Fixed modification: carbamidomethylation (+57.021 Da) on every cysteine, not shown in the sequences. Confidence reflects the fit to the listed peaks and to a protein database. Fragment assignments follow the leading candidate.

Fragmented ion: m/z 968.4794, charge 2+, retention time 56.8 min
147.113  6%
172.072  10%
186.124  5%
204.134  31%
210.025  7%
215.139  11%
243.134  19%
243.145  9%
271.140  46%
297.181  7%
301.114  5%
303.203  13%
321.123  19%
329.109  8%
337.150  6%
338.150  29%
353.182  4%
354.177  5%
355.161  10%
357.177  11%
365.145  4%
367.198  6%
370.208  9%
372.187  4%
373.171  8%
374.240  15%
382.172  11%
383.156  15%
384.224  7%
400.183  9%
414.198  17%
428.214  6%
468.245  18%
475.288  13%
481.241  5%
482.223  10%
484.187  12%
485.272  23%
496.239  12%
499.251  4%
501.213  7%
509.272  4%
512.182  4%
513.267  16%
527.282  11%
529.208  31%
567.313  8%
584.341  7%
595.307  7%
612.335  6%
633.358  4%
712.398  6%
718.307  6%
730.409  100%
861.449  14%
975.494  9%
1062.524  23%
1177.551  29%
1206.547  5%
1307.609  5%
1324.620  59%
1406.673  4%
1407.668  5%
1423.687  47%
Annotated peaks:
y(1): 147.113
int NG: 172.072
y(2)-H2O: 186.124
y(2): 204.134
a(2): 215.139
b(2): 243.134
int NGV: 271.140
int ENG: 301.114
y(3): 303.203
b(3): 357.177
int NGVV: 370.208
y(4): 374.240
int ENGV: 400.183
b(4): 414.198
int PGTTA: 428.214
y(5): 475.288
a(5): 485.272
b(5)-NH3: 496.239
b(5): 513.267
int PGTTAV: 527.282
a(6): 584.341
b(6)-NH3: 595.307
b(6): 612.335
y(7): 633.358
y(8)-H2O: 712.398
y(8): 730.409
y(9): 861.449
y(10): 975.494
y(11): 1062.524
y(12): 1177.551
b(11): 1206.547
y(13): 1324.620
y(14)-NH3: 1406.673
y(14)-NH3+i: 1407.668
y(14): 1423.687
Top hit: LENGVVFDSNMPGTTAVGK (99%)
Mods: none; Chemical formula: C83H134N22O29S; Theoretical neutral mass: 1934.9408 Da; Precursor mass error: +1.8 ppm; Cleavages seen: 16 of 18; Neutral mass: 1934.944 Da; Order not shown by the fragments: L1-E2, G13-T14

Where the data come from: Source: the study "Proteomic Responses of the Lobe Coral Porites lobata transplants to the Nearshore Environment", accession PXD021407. In terms of species, the sample is from Porites lobata. The sample: material: coral fragment; extract: host S9 post-mitochondrial protein fraction, tryptic digest. Protease: trypsin. Instrument = Q Exactive; fragmentation = HCD.